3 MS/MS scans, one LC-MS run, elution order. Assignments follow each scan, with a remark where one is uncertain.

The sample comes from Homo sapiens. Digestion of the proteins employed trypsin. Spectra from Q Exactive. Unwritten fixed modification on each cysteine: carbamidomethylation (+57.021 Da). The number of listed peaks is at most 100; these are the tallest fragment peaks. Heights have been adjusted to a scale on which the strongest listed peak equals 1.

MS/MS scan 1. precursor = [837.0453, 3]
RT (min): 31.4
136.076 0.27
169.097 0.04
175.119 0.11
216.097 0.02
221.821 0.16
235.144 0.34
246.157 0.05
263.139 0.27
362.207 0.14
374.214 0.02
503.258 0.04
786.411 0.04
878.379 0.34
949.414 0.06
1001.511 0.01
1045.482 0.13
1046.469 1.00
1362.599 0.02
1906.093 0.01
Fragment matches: y1 175.119; y2 246.157; y3 374.214; y4 503.258; y7 878.379; y8 949.414; y9 1046.469; b2 263.139; b3 362.207; b7 786.411; b10 1001.511; b13 1362.599; a2 235.144; internal PA 169.097; internal NT 216.097; immonium Y 136.076
Interpretation: YVVVSHTAGSSCNTPASCQQ[+0.9840]QAR
Reliability: 85%
Competing matches: YVVVSHTAGSSCNTPASCQQQ[+0.9840]AR - 5%
Mass error: +0.8 ppm
Bonds covered: 12 of 22
Species: Homo sapiens

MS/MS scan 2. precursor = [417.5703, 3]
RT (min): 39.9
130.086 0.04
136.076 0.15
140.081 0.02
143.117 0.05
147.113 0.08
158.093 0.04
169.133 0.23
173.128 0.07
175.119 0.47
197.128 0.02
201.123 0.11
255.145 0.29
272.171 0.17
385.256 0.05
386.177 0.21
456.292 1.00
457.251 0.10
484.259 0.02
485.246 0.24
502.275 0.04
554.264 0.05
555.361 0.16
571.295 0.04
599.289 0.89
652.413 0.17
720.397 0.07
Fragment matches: y1 175.119; y2 272.171; y3 385.256; y4 456.292; y5 555.361; y6 652.413; b3 386.177; b4 485.246; b5 599.289; y1-NH3 158.093; y2-NH3 255.145; a4 457.251; a5 571.295; internal PV-CO 169.133; internal PV 197.128
Interpretation: NRN[+0.9840]VNPVALPR
Reliability: 50%
Competing matches: N[+0.9840]RNVNPVALPR - 45%
Species: Homo sapiens

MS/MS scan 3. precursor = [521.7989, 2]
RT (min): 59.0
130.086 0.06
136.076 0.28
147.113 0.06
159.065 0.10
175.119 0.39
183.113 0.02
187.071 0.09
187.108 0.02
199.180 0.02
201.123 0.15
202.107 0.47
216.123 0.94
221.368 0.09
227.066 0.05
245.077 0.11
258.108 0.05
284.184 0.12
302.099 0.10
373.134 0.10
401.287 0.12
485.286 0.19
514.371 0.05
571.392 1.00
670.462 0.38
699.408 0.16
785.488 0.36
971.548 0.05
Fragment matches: y1 175.119; y6 670.462; y7 785.488; y9 971.548; b3 258.108; b4 373.134; internal AN[+0.9840]N[+0.9840] 302.099
Interpretation: AAN[+0.9840]N[+0.9840]LIVLGR
Reliability: 50%